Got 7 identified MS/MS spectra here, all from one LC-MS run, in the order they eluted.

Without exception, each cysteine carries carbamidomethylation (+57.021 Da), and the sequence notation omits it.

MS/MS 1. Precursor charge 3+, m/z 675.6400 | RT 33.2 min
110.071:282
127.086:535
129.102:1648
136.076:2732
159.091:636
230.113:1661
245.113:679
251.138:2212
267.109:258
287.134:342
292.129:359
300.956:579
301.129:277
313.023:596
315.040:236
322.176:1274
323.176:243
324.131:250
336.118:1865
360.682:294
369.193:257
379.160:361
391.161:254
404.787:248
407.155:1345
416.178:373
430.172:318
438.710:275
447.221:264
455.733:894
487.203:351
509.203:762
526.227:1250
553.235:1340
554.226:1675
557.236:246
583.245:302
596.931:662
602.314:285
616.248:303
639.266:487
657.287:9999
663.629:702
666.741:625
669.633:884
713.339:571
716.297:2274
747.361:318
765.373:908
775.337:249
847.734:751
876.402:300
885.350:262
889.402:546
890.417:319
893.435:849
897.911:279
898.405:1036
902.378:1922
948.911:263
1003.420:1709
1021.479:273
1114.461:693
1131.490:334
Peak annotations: 230.113 [y2] | 287.134 [y3] | 416.178 [y4] | 553.235 [y5] | 716.297 [y6] | 902.378 [y7] | 1003.420 [y8] | 1131.490 [y9] | 602.314 [b5] | 765.373 [b6] | 893.435 [b7] | 447.221 [b7(2+)] | 897.911 [b14(2+)] | 885.350 [y7-NH3] | 1114.461 [y9-NH3] | 557.236 [y9-H2O(2+)] | 747.361 [b6-H2O] | 876.402 [b7-NH3] | 438.710 [b7-NH3(2+)] | 889.402 [b14-NH3(2+)] | 669.633 [precursor-NH3(3+)] | 324.131 [int. HEG] | 430.172 [int. YHE] | 616.248 [int. WYHE] | 110.071 [imm H] | 136.076 [imm Y] | 159.091 [imm W] | 898.405 [b14(2+) 13C]
Interpretation: KSKEEYQQTWYHEGPN picked at isotope +1 [very likely, 90%]
Chemical formula: C90H126N24O30
Share of listed intensity explained: 39%
Taxon: Homo sapiens

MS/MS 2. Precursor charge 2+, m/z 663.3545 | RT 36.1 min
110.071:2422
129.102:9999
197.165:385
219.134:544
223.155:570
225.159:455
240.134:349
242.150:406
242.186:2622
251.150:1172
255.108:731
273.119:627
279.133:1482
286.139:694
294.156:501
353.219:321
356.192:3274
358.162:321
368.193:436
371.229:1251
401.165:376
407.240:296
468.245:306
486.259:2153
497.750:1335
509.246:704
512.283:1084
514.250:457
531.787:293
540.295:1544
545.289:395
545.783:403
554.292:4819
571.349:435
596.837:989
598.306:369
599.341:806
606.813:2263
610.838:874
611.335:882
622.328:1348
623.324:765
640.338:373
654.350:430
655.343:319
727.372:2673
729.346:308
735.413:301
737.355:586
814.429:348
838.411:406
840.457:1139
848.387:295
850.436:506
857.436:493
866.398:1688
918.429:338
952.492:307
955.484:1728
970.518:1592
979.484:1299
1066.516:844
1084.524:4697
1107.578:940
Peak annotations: 219.134 [y2] | 356.192 [y3] | 512.283 [y5] | 640.338 [y6] | 727.372 [y7] | 840.457 [y8] | 955.484 [y9] | 1084.524 [y10] | 606.813 [y11(2+)] | 242.186 [b2] | 371.229 [b3] | 486.259 [b4] | 599.341 [b5] | 814.429 [b7] | 970.518 [b9] | 1107.578 [b10] | 554.292 [b10(2+)] | 610.838 [b11(2+)] | 622.328 [y6-H2O] | 1066.516 [y10-H2O] | 598.306 [y11-NH3(2+)] | 225.159 [b2-NH3] | 353.219 [b3-H2O] | 468.245 [b4-H2O] | 545.289 [b10-H2O(2+)] | 545.783 [b10-NH3(2+)] | 654.350 [precursor-H2O(2+)] | 223.155 [int. HI-CO] | 251.150 [int. HI] | 255.108 [int. SQG-H2O] | 273.119 [int. SQG] | 294.156 [int. GVH] | 358.162 [int. EDI] | 407.240 [int. GVHI] | 110.071 [imm H] | 611.335 [b11(2+) 13C]
Interpretation: LKEDISQGVHIS [near certain, 99%]
Chemical formula: C57H96N16O20
Share of listed intensity explained: 62%
Taxon: Homo sapiens

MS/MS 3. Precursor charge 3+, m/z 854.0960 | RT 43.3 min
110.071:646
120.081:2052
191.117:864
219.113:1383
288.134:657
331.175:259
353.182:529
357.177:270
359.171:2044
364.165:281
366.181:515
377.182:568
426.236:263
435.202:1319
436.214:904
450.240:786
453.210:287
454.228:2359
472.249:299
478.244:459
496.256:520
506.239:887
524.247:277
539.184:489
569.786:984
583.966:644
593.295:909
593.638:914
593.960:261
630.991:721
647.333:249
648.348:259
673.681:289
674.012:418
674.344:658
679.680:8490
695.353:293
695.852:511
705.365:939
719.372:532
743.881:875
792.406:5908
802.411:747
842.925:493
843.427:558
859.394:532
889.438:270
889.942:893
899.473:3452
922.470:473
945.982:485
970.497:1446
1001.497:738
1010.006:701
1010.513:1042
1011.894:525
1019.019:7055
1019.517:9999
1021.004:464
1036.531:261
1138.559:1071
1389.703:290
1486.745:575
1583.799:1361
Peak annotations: 648.348 [y6] | 705.365 [y7] | 353.182 [y7(2+)] | 802.411 [y8] | 899.473 [y9] | 450.240 [y9(2+)] | 1036.531 [y10] | 1389.703 [y13] | 695.353 [y13(2+)] | 1486.745 [y14] | 743.881 [y14(2+)] | 1583.799 [y15] | 792.406 [y15(2+)] | 842.925 [y16(2+)] | 970.497 [y19(2+)] | 1019.019 [y20(2+)] | 219.113 [b2] | 366.181 [b3] | 453.210 [b4] | 524.247 [b5] | 1019.517 [y10-NH3] | 1010.006 [y20-H2O(2+)] | 1010.513 [y20-NH3(2+)] | 435.202 [b4-H2O] | 506.239 [b5-H2O] | 191.117 [a2] | 496.256 [a5] | 357.177 [int. PSAT] | 454.228 [int. PPSAT] | 110.071 [imm H] | 120.081 [imm F] | 843.427 [y16(2+) 13C]
Interpretation: AFFSAPPSATPPPQQHPPGPGPHLQ [near certain, 99%]
Chemical formula: C119H170N32O32
Share of listed intensity explained: 64%
Taxon: Homo sapiens

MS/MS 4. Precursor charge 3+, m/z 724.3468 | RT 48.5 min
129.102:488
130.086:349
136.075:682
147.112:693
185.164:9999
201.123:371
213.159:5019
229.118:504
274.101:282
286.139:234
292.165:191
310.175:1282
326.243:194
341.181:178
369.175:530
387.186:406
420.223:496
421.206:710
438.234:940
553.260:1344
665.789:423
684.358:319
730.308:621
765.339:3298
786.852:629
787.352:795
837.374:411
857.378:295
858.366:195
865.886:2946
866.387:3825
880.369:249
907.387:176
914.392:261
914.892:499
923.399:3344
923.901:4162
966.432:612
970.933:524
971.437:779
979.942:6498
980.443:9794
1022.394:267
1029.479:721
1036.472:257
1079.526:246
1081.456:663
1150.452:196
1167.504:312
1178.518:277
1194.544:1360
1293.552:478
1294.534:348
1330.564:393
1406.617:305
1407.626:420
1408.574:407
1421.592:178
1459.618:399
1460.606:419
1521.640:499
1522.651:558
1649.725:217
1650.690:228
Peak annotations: 147.112 [y1] | 310.175 [y2] | 438.234 [y3] | 553.260 [y4] | 765.339 [y6] | 880.369 [y7] | 1036.472 [y8] | 1167.504 [y9] | 1330.564 [y10] | 665.789 [y10(2+)] | 1459.618 [y11] | 730.308 [y11(2+)] | 786.852 [y12(2+)] | 837.374 [y13(2+)] | 865.886 [y14(2+)] | 923.399 [y15(2+)] | 979.942 [y16(2+)] | 1029.479 [y17(2+)] | 213.159 [b2] | 326.243 [b3] | 129.102 [y1-H2O] | 130.086 [y1-NH3] | 292.165 [y2-H2O] | 420.223 [y3-H2O] | 421.206 [y3-NH3] | 857.378 [y14-NH3(2+)] | 914.392 [y15-H2O(2+)] | 914.892 [y15-NH3(2+)] | 970.933 [y16-H2O(2+)] | 971.437 [y16-NH3(2+)] | 185.164 [a2] | 201.123 [int. LD-CO] | 229.118 [int. LD] | 274.101 [int. DGT] | 286.139 [int. LDG] | 387.186 [int. LDGT] | 136.075 [imm Y] | 787.352 [y12(2+) 13C] | 866.387 [y14(2+) 13C] | 923.901 [y15(2+) 13C] | 980.443 [y16(2+) 13C]
Interpretation: LVLDGTIEYMRDPDDQYK [near certain, 99%]
Chemical formula: C95H147N23O33S
Share of listed intensity explained: 88%
Taxon: Homo sapiens

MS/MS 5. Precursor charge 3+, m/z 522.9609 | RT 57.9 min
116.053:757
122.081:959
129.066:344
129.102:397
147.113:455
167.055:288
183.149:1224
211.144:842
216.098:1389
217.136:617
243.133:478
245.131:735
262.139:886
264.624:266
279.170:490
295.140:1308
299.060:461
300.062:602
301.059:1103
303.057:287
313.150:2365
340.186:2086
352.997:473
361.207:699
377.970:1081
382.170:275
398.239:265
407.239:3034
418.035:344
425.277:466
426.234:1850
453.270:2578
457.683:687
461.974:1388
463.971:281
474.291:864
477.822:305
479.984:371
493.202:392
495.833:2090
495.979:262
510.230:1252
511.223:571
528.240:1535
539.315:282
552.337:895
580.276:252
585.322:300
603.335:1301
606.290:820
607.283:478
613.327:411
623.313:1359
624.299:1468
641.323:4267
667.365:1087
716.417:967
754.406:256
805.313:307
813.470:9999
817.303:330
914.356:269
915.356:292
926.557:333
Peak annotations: 147.113 [y1] | 262.139 [y2] | 361.207 [y3] | 474.291 [y4] | 603.335 [y5] | 716.417 [y6] | 813.470 [y7] | 407.239 [y7(2+)] | 926.557 [y8] | 216.098 [b2] | 313.150 [b3] | 528.240 [b5] | 641.323 [b6] | 754.406 [b7] | 129.102 [y1-H2O] | 585.322 [y5-H2O] | 295.140 [b3-H2O] | 382.170 [b4-H2O] | 510.230 [b5-H2O] | 623.313 [b6-H2O] | 624.299 [b6-NH3] | 613.327 [a6] | 183.149 [int. LP-CO] | 211.144 [int. LP] | 243.133 [int. LE] | 340.186 [int. PLE] | 426.234 [int. PSQL] | 453.270 [int. LPLE] | 539.315 [int. PSQLL] | 552.337 [int. PLELV] | 667.365 [int. PLELVD]
Interpretation: TNPSQLLPLELVDK [near certain, 99%]
Chemical formula: C70H119N17O23
Share of listed intensity explained: 71%
Taxon: Homo sapiens

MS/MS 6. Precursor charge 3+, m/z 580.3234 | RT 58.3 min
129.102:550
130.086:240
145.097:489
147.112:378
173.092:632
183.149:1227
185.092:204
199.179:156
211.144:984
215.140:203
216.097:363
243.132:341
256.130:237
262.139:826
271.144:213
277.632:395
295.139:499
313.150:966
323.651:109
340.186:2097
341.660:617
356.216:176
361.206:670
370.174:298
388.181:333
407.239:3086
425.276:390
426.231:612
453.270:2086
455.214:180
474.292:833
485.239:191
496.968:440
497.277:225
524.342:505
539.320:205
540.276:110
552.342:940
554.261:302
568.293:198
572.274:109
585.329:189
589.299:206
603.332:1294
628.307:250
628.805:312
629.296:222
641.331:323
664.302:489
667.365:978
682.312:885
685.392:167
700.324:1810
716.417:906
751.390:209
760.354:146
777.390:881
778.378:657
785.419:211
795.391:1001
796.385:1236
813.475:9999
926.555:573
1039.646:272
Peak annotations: 147.112 [y1] | 262.139 [y2] | 361.206 [y3] | 474.292 [y4] | 603.332 [y5] | 716.417 [y6] | 813.475 [y7] | 407.239 [y7(2+)] | 926.555 [y8] | 1039.646 [y9] | 173.092 [b2] | 388.181 [b4] | 485.239 [b5] | 572.274 [b6] | 700.324 [b7] | 129.102 [y1-H2O] | 130.086 [y1-NH3] | 585.329 [y5-H2O] | 256.130 [b3-H2O] | 370.174 [b4-H2O] | 554.261 [b6-H2O] | 682.312 [b7-H2O] | 795.391 [b8-H2O] | 796.385 [b8-NH3] | 145.097 [a2] | 183.149 [int. LP-CO] | 185.092 [int. PS] | 211.144 [int. LP] | 215.140 [int. LE-CO] | 216.097 [int. TN] | 243.132 [int. LE] | 295.139 [int. TNP-H2O] | 313.150 [int. TNP] | 340.186 [int. PLE] | 356.216 [int. LEL] | 426.231 [int. PSQL] | 453.270 [int. LPLE] | 539.320 [int. PSQLL] | 552.342 [int. PLELV] | 667.365 [int. PLELVD]
Interpretation: ATTNPSQLLPLELVDK [near certain, 99%]
Chemical formula: C77H131N19O26
Share of listed intensity explained: 84%
Taxon: Homo sapiens

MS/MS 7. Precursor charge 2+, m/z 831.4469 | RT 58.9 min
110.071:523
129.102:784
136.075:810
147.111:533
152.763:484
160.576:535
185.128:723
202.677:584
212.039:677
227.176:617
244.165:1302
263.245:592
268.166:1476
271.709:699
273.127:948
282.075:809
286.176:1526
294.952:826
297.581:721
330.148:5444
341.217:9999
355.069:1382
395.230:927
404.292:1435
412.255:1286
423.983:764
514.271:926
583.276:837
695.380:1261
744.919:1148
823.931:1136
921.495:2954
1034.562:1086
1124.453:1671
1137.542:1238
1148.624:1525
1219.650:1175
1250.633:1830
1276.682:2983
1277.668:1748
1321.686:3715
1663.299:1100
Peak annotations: 147.111 [y1] | 244.165 [y2] | 341.217 [y3] | 412.255 [y4] | 921.495 [y9] | 1034.562 [y10] | 1148.624 [y11] | 1219.650 [y12] | 695.380 [y14(2+)] | 744.919 [y15(2+)] | 273.127 [b2] | 330.148 [b3] | 514.271 [b5] | 1137.542 [b11] | 1250.633 [b12] | 1321.686 [b13] | 129.102 [y1-H2O] | 395.230 [y4-NH3] | 185.128 [int. LA] | 110.071 [imm H]
Interpretation: [Acetyl]-MVGLANLHAMGIAPPK [near certain, 99%]
Chemical formula: C74H124N20O19S2
Share of listed intensity explained: 63%
Taxon: Homo sapiens

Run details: The sample was taken from Homo sapiens. Fragmentation by HCD.